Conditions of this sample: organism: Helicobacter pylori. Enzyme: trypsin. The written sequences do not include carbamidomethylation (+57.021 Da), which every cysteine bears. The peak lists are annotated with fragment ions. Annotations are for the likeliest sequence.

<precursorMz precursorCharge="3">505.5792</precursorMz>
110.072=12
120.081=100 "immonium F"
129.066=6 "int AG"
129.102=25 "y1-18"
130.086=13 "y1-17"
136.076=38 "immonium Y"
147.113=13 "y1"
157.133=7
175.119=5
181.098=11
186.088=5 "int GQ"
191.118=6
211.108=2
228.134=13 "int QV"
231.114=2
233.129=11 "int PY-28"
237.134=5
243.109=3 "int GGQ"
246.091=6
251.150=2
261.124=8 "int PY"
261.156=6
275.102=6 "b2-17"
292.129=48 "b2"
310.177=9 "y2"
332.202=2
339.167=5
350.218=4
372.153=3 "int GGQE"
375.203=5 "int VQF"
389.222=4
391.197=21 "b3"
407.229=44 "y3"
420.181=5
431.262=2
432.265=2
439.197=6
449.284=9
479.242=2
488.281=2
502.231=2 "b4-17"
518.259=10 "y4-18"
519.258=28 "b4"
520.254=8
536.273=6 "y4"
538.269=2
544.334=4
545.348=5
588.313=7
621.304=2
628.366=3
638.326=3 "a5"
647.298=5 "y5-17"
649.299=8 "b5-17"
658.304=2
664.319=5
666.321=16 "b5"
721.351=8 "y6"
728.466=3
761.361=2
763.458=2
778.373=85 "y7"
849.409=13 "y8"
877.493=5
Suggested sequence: YQVQFAGGQEPYK, 0.99
Mods: none; Calculated mass: 1513.7201 Da; Cleavages seen: 10 of 12; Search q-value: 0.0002; Protein: Uncharacterized aminotransferase HP_0736 (HP_0736, O25436); Residues: 306-318; Species: Helicobacter pylori